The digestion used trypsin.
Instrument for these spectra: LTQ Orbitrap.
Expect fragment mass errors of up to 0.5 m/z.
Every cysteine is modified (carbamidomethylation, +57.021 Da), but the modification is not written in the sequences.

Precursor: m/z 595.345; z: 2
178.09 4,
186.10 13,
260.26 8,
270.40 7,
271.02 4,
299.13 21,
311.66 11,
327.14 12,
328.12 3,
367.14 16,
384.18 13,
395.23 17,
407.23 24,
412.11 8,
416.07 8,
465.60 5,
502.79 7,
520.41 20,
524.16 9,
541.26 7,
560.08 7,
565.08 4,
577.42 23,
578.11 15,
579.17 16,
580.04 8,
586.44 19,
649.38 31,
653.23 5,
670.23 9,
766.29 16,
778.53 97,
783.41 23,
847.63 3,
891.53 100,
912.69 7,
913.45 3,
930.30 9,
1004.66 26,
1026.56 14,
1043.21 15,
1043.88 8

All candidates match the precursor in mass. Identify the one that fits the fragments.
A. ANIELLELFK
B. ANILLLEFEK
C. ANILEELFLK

Select C (ANILEELFLK).

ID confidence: 99%
Peaks accounted for: 186.10 -> b2, 260.26 -> y2, 271.02 -> a3, 299.13 -> b3, 384.18 -> a4, 395.23 -> b4-NH3, 407.23 -> y3, 412.11 -> b4, 502.79 -> y8 2+, 520.41 -> y4, 524.16 -> b5-NH3, 541.26 -> b5, 560.08 -> y9 2+, 586.44 -> precursor-H2O 2+, 649.38 -> y5, 653.23 -> b6-NH3, 670.23 -> b6, 766.29 -> b7-NH3, 778.53 -> y6, 783.41 -> b7, 891.53 -> y7, 930.30 -> b8, 1004.66 -> y8, 1026.56 -> b9-NH3